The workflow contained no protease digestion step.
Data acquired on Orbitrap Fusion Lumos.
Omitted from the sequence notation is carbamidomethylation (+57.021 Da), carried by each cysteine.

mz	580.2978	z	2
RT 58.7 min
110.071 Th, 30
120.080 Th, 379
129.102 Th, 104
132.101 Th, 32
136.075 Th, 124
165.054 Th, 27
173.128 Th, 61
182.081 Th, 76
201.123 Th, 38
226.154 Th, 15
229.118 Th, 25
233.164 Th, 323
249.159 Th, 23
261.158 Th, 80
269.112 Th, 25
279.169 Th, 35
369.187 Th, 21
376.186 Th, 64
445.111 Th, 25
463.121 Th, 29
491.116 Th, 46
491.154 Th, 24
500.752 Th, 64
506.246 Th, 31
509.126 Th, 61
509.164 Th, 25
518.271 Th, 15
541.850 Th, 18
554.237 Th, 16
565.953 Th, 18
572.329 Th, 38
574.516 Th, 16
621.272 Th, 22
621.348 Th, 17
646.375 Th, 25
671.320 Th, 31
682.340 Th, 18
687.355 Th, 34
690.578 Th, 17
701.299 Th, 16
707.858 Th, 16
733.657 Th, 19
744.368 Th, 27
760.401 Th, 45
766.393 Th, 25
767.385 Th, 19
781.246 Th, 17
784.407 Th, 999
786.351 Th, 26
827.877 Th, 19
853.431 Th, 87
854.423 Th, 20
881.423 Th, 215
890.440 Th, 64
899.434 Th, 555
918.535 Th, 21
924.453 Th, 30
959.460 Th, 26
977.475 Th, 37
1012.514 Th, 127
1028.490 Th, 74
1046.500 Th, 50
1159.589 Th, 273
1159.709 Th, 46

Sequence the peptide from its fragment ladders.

The precursor at m/z 580.2978 with charge 2+ has a neutral mass of 1158.581 Da.

y-ion ladder, read starting at the C-terminus, from H2O plus a proton (19.018):
y1 132.101: +113.083 = L/I
y2 279.169: +147.068 = F
y4 572.329: +293.160 = a gap that could be H + R
y5 687.355: +115.026 = D
y6 784.407: +97.052 = P
y7 899.434: +115.027 = D
y8 1012.514: +113.080 = L/I
What is left from the last y ion to MH+: 147.07 = F

b series read N-terminus first; origin at a proton (1.007):
b2 261.158: +260.151 = a gap that could be F + L/I
b3 376.186: +115.028 = D
b? 744.368: +368.182 = a gap that this step does not resolve
b? 881.423: +137.055 = H
b? 1028.490: +147.067 = F
What remains between the final b ion and the whole peptide (MH+, less water)? 113.09 = L/I

Across the two ladders, b 744.368 to the complement of y 572.329: 156.10 = R

FLDPDRHFL, calculated mass 1158.582 Da, is the peptide that was matched. The masses do not tell L from I, so that choice is not read from the ladders.

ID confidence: very high, 99%
Peaks accounted for:
- 132.101: y(1)
- 279.169: y(2)
- 572.329: y(4)
- 687.355: y(5)
- 784.407: y(6)
- 899.434: y(7)
- 1012.514: y(8)
- 261.158: b(2)
- 376.186: b(3)
- 744.368: b(6)
- 881.423: b(7)
- 1028.490: b(8)
- 766.393: y(6)-18
- 767.385: y(6)-17
- 233.164: a(2)
- 853.431: a(7)
- 1159.589: prec
- 201.123: LD-28 internal
- 229.118: LD internal
- 369.187: PDR internal
- 506.246: PDRH internal
- 110.071: imm H
- 120.080: imm F